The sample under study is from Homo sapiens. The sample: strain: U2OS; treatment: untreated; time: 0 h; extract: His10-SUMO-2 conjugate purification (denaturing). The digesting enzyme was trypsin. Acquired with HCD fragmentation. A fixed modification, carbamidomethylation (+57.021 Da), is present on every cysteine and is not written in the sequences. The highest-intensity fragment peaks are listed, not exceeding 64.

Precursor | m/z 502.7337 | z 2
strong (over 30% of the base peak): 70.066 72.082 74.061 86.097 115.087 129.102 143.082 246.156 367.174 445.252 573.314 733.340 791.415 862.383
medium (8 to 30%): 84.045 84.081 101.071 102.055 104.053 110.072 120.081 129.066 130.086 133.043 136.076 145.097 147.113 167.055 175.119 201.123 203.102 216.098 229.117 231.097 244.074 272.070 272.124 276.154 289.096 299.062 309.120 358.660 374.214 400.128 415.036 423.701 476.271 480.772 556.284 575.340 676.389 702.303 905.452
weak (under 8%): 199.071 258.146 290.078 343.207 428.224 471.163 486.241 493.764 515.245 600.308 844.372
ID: (carb)-VECQAQAR
Reliability: 99%
PTMs: carbamylation on the N-terminus | Formula: C38H65N15O15S | Share of listed intensity explained: 54% | Species: Homo sapiens | Measured neutral mass: 1003.453 Da
Ions assigned:
ion	m/z
imm(V)	72.082
imm(E-H2O)	84.045
imm(Q)	101.071
imm(E)	102.055
a1	115.087
imm(C(cam))	133.043
b1	143.082
y1	175.119
y2	246.156
internal EC-H2O	272.070
b2	272.124
internal CQ	289.096
internal EC	290.078
y6-NH3++	358.660
y6++	367.174
y3	374.214
y4-NH3	428.224
y4	445.252
y5-NH3	556.284
y5	573.314
y6	733.340
y7-H2O	844.372
y7	862.383